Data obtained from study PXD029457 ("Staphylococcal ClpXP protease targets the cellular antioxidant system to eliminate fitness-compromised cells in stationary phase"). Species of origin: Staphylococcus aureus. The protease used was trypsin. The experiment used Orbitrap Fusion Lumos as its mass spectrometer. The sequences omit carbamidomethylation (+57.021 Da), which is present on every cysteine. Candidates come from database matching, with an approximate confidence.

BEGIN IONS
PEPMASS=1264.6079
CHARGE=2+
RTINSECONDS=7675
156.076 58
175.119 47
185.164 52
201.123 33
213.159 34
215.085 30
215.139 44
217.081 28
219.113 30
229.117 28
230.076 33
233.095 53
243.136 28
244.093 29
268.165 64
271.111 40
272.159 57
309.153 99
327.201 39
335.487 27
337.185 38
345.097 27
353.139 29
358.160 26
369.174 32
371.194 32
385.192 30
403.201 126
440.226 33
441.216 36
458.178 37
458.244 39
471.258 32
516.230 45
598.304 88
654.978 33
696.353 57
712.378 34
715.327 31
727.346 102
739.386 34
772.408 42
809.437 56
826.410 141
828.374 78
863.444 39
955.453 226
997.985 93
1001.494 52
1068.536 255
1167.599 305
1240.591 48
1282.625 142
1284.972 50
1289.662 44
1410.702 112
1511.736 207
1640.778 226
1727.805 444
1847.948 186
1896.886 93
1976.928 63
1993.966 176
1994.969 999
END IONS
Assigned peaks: {"y1 +R": 175.119, "y4 +FFE": 598.304, "y5 +E": 727.346, "y6 +V": 826.410, "y7 +E": 955.453, "y8 +I": 1068.536, "y9 +V": 1167.599, "y10 +D": 1282.625, "y11 +Q": 1410.702, "y12 +T": 1511.736, "y13 +E": 1640.778, "y14 +S": 1727.805, "y17 +PGL": 1994.969, "y17²⁺": 997.985, "b2 +MT": 233.095, "b4 +IG": 403.201, "b2-H2O": 215.085, "b4-H2O": 385.192, "b5-H2O": 516.230, "int VI-CO": 185.164, "int LS": 201.123, "int VI": 213.159, "int TI": 215.139, "int SE": 217.081, "int EV": 229.117, "int IE": 243.136, "int QD": 244.093, "int PGL": 268.165, "int TIG": 272.159, "int EVE": 358.160}
Shortlist:
1) MTIGMPGLSETQDVIEVEFFER: firm
Mods: none; Chemical formula: C111H174N26O37S2; Mass error: +1.5 ppm; Cleavages seen: 15 of 21; Observed mass: 2527.201 Da; Residues whose order the peaks leave open: M1-T2, I3-G4, P6-L8, F19-E21